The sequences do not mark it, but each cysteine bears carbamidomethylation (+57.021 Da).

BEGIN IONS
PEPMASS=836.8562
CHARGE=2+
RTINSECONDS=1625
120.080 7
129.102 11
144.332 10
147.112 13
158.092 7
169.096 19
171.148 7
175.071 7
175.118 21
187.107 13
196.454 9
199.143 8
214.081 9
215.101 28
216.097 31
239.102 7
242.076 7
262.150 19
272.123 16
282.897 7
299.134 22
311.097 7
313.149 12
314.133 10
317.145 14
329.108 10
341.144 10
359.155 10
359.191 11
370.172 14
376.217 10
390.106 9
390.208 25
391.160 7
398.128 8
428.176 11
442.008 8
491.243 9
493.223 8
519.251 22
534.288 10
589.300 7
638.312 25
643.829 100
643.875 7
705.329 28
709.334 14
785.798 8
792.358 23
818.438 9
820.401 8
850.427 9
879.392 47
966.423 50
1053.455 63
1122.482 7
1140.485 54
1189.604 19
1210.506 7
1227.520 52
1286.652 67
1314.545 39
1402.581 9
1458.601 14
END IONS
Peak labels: [(175.118, "y1 +R"), (262.150, "y2 +S"), (390.208, "y3 +Q"), (519.251, "y4 +E"), (705.329, "y5 +W"), (792.358, "y6 +S"), (879.392, "y7 +S"), (966.423, "y8 +S"), (1053.455, "y9 +S"), (1140.485, "y10 +S"), (1227.520, "y11 +S"), (1314.545, "y12 +S"), (1458.601, "y14 +GS"), (215.101, "b2 +VD"), (272.123, "b3 +G"), (359.155, "b4 +S"), (158.092, "y1-17"), (1122.482, "y10-18"), (341.144, "b4-18"), (428.176, "b5-18"), (187.107, "a2"), (175.071, "internal SS"), (216.097, "internal QS")]
ID: VDGSSSSSSSSWEQSR [firm, 99%]
Modifications: none
Formula: C65H101N21O31
Calculated monoisotopic mass: 1671.6972 Da
Backbone bonds with an ion: 14 of 15
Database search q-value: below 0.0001
Measured neutral mass: 1671.698 Da

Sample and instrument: Material from Sparus aurata was analysed. Experimental condition: material: skin mucus; treatment: hypoxia. Digest: trypsin. The mass spectrometer used for acquisition was Q Exactive.